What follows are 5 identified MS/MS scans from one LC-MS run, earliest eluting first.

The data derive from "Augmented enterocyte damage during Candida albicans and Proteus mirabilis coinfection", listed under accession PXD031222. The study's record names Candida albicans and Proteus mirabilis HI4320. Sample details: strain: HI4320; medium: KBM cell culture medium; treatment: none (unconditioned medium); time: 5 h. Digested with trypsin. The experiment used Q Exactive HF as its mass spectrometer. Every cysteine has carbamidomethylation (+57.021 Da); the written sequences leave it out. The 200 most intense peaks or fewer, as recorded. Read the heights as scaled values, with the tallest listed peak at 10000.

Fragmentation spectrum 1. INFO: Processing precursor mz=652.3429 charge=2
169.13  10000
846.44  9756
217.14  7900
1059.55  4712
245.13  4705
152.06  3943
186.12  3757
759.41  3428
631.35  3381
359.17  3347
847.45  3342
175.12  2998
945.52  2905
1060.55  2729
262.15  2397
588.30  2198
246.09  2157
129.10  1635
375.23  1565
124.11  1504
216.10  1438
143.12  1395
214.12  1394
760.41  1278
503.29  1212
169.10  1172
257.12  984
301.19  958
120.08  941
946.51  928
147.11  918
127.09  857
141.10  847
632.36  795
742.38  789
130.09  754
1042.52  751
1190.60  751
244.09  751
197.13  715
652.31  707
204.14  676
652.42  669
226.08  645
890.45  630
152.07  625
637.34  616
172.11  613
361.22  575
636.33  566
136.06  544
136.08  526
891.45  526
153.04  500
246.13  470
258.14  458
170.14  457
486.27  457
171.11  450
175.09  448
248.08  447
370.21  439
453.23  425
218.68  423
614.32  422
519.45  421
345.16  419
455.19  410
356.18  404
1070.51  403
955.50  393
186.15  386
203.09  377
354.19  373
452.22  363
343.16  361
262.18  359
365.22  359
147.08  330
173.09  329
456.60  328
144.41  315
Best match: LMNVSQQQISR
P(correct): 99%
Elemental formula: C53H94N18O18S
Mass error: -0.1 ppm
Taxon: Proteus mirabilis
Fragment ions: 846.44 is y7, 217.14 is a2, 1059.55 is y9, 245.13 is b2, 186.12 is internal NV-CO, 759.41 is y6, 631.35 is y5, 359.17 is b3, 847.45 is y7 M+1, 175.12 is y1, 945.52 is y8, 1060.55 is y9 M+1, 262.15 is y2, 246.09 is internal MN, 375.23 is y3, 216.10 is internal SQ, 214.12 is internal NV, 503.29 is y4, 257.12 is internal QQ, 946.51 is y8 M+1, 632.36 is y5 M+1, 742.38 is y6-NH3, 1190.60 is y10, 246.13 is b2 M+1, 486.27 is y4-NH3, 370.21 is internal QQI, 614.32 is y5-NH3, 345.16 is internal MNV

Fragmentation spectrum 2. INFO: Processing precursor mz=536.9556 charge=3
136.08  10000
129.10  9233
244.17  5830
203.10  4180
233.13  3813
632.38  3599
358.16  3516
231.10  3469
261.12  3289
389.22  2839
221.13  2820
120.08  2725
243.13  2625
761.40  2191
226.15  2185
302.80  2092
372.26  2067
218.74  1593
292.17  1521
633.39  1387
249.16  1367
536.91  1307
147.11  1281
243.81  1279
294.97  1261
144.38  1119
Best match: TELEDLYLPYKPK
P(correct): 90%
Elemental formula: C76H117N15O23
Mass error: +0.2 ppm
Taxon: Proteus mirabilis
Fragment ions: 136.08 is imm Y, 129.10 is y1-H2O, 244.17 is y2, 203.10 is a2, 233.13 is internal PY-CO, 632.38 is y5, 358.16 is internal LED, 231.10 is b2, 261.12 is internal PY, 389.22 is internal PYK, 243.13 is internal EL, 226.15 is y2-H2O, 372.26 is y3, 292.17 is internal YK, 147.11 is y1

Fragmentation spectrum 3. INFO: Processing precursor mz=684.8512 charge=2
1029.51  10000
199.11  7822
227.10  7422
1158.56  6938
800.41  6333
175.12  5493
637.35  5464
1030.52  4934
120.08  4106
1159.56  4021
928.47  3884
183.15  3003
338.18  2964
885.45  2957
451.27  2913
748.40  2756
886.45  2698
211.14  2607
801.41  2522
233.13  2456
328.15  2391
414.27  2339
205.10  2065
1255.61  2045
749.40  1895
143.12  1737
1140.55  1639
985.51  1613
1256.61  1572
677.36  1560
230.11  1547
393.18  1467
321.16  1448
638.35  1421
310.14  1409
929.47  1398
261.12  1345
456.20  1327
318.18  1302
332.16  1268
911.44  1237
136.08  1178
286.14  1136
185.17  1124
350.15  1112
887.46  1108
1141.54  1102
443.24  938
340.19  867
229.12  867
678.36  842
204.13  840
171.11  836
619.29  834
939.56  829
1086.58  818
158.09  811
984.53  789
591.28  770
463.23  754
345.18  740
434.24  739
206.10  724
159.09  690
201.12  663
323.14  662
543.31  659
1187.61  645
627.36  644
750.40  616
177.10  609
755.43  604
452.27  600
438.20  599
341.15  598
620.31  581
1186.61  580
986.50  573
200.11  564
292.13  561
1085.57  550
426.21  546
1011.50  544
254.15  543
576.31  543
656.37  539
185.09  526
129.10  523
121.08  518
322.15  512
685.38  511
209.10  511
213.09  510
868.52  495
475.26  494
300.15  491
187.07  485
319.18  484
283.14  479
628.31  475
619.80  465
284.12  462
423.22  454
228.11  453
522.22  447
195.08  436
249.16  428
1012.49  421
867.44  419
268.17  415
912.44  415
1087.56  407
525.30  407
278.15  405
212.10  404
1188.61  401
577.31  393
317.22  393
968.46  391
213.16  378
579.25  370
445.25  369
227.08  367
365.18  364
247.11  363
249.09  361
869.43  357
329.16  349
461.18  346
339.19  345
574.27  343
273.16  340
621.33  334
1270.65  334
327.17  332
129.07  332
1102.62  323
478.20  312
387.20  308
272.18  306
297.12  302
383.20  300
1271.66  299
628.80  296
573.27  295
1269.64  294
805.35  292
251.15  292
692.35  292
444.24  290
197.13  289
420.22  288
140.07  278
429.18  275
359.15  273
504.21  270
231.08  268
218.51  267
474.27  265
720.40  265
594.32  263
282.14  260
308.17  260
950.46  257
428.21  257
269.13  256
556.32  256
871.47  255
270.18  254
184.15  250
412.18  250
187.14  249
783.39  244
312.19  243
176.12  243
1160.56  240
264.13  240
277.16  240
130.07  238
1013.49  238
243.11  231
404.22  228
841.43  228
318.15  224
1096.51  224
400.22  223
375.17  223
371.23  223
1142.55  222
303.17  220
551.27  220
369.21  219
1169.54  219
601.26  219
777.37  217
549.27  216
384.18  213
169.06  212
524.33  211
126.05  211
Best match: LPETQYWLYR
P(correct): 99%
Elemental formula: C66H93N15O17
Mass error: +0.3 ppm
Taxon: Proteus mirabilis
Fragment ions: 1029.51 is y7, 199.11 is internal PE-CO, 227.10 is internal PE, 1158.56 is y8, 800.41 is y5, 175.12 is y1, 637.35 is y4, 1030.52 is y7 M+1, 1159.56 is y8 M+1, 928.47 is y6, 183.15 is a2, 338.18 is y2, 451.27 is y3, 211.14 is b2, 801.41 is y5 M+1, 328.15 is internal PET, 1255.61 is y9, 1140.55 is y8-H2O, 1256.61 is y9 M+1, 230.11 is internal TQ, 393.18 is internal TQY, 321.16 is y2-NH3, 638.35 is y4 M+1, 310.14 is internal PET-H2O, 929.47 is y6 M+1, 911.44 is y6-NH3, 136.08 is imm Y, 350.15 is internal YW, 1141.54 is y8-H2O M+1, 340.19 is b3, 158.09 is y1-NH3, 463.23 is internal YWL, 434.24 is y3-NH3, 159.09 is imm W, 452.27 is y3 M+1, 620.31 is y4-NH3, 200.11 is internal PE-CO M+1, 292.13 is internal QY, 1011.50 is y7-H2O, 322.15 is internal YW-CO, 628.31 is y9^2+, 423.22 is b4-H2O, 228.11 is internal PE M+1, 522.22 is internal ETQY, 249.16 is internal LY-CO, 912.44 is y6-NH3 M+1, 212.10 is internal TQ-H2O, 329.16 is internal PET M+1, 339.19 is y2 M+1, 478.20 is internal QYW, 628.80 is y9^2+ M+1, 805.35 is internal PETQYW, 184.15 is a2 M+1, 783.39 is y5-NH3, 312.19 is a3, 176.12 is y1 M+1, 1160.56 is y8 M+2, 264.13 is internal QY-CO, 277.16 is internal LY, 375.17 is internal TQY-H2O, 1142.55 is y8-H2O M+2
Probable second peptide in the scan: FGIVEGLM(ox)TTVHATTATQR/3 at m/z 683.69, with 205.10 is b2, 303.17 is y2, 318.18 is b3, 404.22 is y3, 475.26 is y4, 576.31 is y5, 677.36 is y6, 748.40 is y7, 885.45 is y8, 1085.57 is y10

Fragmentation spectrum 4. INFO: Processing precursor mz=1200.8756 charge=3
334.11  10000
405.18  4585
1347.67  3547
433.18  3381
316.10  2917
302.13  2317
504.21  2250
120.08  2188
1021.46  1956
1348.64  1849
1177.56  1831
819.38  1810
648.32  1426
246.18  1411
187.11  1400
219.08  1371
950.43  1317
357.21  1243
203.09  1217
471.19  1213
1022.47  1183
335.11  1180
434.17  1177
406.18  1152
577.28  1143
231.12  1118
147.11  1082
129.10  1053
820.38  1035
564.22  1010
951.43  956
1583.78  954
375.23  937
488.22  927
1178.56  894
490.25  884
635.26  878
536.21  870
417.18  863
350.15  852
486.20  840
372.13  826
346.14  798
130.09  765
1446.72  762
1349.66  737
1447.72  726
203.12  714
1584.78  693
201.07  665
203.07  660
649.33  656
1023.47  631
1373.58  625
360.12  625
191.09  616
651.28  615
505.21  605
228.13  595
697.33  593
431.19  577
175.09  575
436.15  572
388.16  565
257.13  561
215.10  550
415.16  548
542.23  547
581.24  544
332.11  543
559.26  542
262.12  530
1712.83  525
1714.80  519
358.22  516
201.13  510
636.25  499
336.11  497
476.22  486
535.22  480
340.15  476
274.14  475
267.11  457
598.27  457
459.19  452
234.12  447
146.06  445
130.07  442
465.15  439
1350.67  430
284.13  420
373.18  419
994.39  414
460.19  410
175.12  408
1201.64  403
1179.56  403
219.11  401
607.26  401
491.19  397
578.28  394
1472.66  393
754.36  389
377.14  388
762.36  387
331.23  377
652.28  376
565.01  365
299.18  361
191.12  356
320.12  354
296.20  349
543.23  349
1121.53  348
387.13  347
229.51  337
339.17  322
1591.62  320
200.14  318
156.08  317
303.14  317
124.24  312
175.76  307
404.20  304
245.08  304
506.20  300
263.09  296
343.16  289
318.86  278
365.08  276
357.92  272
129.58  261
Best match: MSDVMAFGDNFNDLSMLEHVGLGVAMGNASDEVK
P(correct): 99%
Elemental formula: C152H238N40O53S4
Mass error: +0.2 ppm
Taxon: Proteus mirabilis
Fragment ions: 334.11 is b3, 405.18 is a4, 1347.67 is y14, 433.18 is b4, 316.10 is b3-H2O, 120.08 is imm F, 1021.46 is y10, 1177.56 is y12, 819.38 is y8, 648.32 is y6, 246.18 is y2, 187.11 is internal DV-CO, 219.08 is b2, 950.43 is y9, 357.21 is y3-H2O, 203.09 is internal MA, 1022.47 is y10 M+1, 335.11 is b3 M+1, 577.28 is y5, 231.12 is internal VM, 147.11 is y1, 129.10 is y1-H2O, 820.38 is y8 M+1, 564.22 is b5, 951.43 is y9 M+1, 1583.78 is y16, 375.23 is y3, 1178.56 is y12 M+1, 490.25 is y4, 635.26 is b6, 417.18 is internal DVMA, 350.15 is internal MAF, 346.14 is internal DVM, 130.09 is y1-NH3, 1446.72 is y15, 1447.72 is y15 M+1, 203.12 is internal VM-CO, 1584.78 is y16 M+1, 201.07 is b2-H2O, 203.07 is internal SD, 649.33 is y6 M+1, 1023.47 is y10 M+2, 191.09 is a2, 228.13 is internal GLG, 175.09 is internal MA-CO, 215.10 is internal DV, 415.16 is b4-H2O, 332.11 is internal SDE, 262.12 is internal NF, 1712.83 is y17, 358.22 is y3-H2O M+1, 201.13 is internal LS, 234.12 is internal NF-CO, 373.18 is y7-NH3^2+, 1179.56 is y12 M+2, 219.11 is internal AF, 607.26 is a6, 491.19 is internal DNFN, 578.28 is y5 M+1, 377.14 is internal DNF, 762.36 is y7, 191.12 is internal AF-CO, 320.12 is internal FGD, 245.08 is internal DE, 343.16 is internal NDL

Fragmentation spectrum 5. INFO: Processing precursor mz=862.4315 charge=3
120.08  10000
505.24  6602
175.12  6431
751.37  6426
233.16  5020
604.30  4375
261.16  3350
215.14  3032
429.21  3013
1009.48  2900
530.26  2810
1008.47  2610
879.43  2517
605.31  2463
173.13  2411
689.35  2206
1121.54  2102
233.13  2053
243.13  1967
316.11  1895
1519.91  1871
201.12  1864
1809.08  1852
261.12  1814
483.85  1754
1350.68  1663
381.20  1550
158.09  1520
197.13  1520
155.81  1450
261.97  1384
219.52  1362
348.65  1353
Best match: FLGEELPYSVTVEIEQFVTNDR
P(correct): 90%
Elemental formula: C117H177N27O39
Mass error: +1.1 ppm
Taxon: Proteus mirabilis
Fragment ions: 120.08 is imm F, 505.24 is y4, 175.12 is y1, 751.37 is y6, 233.16 is a2, 604.30 is y5, 261.16 is b2, 215.14 is internal EL-CO, 429.21 is b4-H2O, 1009.48 is y8 M+1, 1008.47 is y8, 879.43 is y7, 605.31 is y5 M+1, 173.13 is internal VT-CO, 689.35 is b6, 1121.54 is y9, 233.13 is internal PY-CO, 243.13 is internal EL, 316.11 is internal GEE, 201.12 is internal VT, 261.12 is internal PY, 158.09 is y1-NH3